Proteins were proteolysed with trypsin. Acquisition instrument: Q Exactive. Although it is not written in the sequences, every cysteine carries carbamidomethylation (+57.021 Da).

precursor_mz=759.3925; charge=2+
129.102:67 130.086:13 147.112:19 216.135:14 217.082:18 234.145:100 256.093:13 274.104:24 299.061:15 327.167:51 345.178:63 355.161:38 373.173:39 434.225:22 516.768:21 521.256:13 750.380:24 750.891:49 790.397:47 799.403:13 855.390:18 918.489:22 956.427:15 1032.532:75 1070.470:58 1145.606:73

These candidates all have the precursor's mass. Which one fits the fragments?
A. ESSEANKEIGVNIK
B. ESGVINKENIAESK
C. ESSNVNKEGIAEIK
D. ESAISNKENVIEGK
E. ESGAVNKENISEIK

B

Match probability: 0.99
Annotation:
| m/z | ion |
|---|---|
| 234.145 | y2 |
| 1032.532 | y9 |
| 1145.606 | y10 |
| 129.102 | y1-18 |
| 345.178 | y3-18 |
| 790.397 | y7 |
| 373.173 | b4 |
| 355.161 | b4-18 |
| 274.104 | b3 |
| 918.489 | y8 |
| 434.225 | y4 |
| 516.768 | y9^2 |
| 147.112 | y1 |
| 217.082 | b2 |
| 216.135 | y2-18 |
| 130.086 | y1-17 |
| 256.093 | b3-18 |